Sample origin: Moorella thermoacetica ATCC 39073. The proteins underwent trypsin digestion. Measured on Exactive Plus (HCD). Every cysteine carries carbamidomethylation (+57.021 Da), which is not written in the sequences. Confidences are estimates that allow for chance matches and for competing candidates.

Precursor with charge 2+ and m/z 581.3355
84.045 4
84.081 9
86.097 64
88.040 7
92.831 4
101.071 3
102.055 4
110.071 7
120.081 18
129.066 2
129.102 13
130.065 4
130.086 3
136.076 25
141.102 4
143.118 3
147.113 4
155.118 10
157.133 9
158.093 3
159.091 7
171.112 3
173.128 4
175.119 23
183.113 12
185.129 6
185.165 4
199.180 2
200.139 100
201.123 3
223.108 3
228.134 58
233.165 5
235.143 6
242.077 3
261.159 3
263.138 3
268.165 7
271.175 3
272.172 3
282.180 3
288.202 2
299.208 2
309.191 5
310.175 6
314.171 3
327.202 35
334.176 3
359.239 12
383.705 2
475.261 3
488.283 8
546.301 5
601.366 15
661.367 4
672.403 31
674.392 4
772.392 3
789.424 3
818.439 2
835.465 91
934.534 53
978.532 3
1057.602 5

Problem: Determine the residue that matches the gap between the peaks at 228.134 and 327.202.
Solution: The distance between the peaks is 99.068, which fits the residue mass of valine (V), 99.068.

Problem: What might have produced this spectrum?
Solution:
- NLVYALEAIR	99%

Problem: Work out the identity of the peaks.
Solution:
175.119  y1
288.202  y2
359.239  y3
488.283  y4
601.366  y5
672.403  y6
835.465  y7
934.534  y8
228.134  b2
327.202  b3
674.392  b6
158.093  y1-NH3
271.175  y2-NH3
818.439  y7-NH3
309.191  b3-H2O
310.175  b3-NH3
200.139  a2
299.208  a3
157.133  int AL-CO
185.129  int AL
235.143  int VY-CO
263.138  int VY
314.171  int ALE
334.176  int VYA
84.045  Imm-E-H2O
86.097  Imm-L/I
102.055  Imm-E
136.076  Imm-Y

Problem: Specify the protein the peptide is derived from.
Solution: Large ribosomal subunit protein uL10 (rplJ, Q2RFN7), residues 160 to 169 (shared; other genes: 1).

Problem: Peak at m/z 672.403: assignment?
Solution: The annotation at m/z 672.403 is y6, which stands for the last 6 residues (ALEAIR), charge 1+.